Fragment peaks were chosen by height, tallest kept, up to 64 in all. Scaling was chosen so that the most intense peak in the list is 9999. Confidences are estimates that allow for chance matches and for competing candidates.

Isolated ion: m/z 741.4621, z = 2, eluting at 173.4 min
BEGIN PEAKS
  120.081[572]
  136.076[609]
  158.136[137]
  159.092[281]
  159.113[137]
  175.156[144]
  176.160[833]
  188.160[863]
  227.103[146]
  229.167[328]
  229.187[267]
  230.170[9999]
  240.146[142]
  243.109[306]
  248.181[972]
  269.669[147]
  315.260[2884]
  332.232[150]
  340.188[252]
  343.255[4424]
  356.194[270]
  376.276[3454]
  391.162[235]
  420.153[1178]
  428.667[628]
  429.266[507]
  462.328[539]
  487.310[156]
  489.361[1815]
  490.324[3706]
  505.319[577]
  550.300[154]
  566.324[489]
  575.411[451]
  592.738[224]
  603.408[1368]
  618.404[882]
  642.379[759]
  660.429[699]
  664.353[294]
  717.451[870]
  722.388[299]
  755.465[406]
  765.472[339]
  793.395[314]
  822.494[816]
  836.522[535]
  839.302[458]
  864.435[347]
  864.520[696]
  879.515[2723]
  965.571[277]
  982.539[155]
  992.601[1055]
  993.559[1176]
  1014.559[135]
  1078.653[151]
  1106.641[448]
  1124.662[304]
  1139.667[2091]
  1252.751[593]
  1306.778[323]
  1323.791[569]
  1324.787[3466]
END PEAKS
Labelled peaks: 376.28 -> y1 +K[+229.1629]; 489.36 -> y2 +L; 618.40 -> y3 +E; 765.47 -> y4 +F; 822.49 -> y5 +G; 879.52 -> y6 +G; 992.60 -> y7 +L; 1139.67 -> y8 +F; 343.26 -> b1 +[+229.1629]-I; 490.32 -> b2 +F; 603.41 -> b3 +L; 660.43 -> b4 +G; 717.45 -> b5 +G; 864.52 -> b6 +F; 993.56 -> b7 +E; 1106.64 -> b8 +L; 315.26 -> a1; 462.33 -> a2; 575.41 -> a3; 836.52 -> a6; 965.57 -> a7; 1078.65 -> a8; 391.16 -> internal GGFE; 120.08 -> immonium F; 230.17 -> cleaved tag
Likeliest peptide: [+229.1629]-IFLGGFELK[+229.1629] (0.99)
Cleavages seen: 8 of 8 | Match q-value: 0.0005 | From protein: Mucin-5AC (MUC5AC, P98088) | Location: 966-974 | Precursor neutral mass: 1480.910 Da | Residues whose order the peaks leave open: none

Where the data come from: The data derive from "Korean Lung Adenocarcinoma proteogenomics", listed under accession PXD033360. Biological source: Homo sapiens. Enzyme used for proteolysis: trypsin. The instrument in this experiment was Q Exactive; ions were fragmented by HCD.